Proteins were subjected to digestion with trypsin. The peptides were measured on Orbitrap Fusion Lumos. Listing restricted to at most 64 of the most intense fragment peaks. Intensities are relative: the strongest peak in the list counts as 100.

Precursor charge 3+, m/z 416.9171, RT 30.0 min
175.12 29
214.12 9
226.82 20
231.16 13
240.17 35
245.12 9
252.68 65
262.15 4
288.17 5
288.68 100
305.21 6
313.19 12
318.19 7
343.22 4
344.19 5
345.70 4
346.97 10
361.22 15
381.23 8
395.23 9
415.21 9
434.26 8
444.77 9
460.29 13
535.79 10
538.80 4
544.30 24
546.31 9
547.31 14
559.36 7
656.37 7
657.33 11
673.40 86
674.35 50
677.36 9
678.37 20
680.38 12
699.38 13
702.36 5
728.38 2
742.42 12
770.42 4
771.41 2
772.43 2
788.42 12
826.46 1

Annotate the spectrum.
- 175.12: y1
- 262.15: y2
- 361.22: y3
- 460.29: y4
- 559.36: y5
- 673.40: y6
- 788.42: y7
- 231.16: b1++
- 288.68: b2++
- 345.70: b3++
- 395.23: b4++
- 444.77: b5++
- 245.12: y2-NH3
- 344.19: y3-NH3
- 656.37: y6-NH3
- 770.42: y7-H2O
- 771.41: y7-NH3
- 772.43: b4-NH3
- 214.12: NV internal
- 313.19: NVV internal
- 305.21: tag ion

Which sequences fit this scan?
[+304.2071]-RN[+0.9840]NVVVSR [0.99]

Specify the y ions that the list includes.
y1, y2, y3, y4, y5, y6 and y7.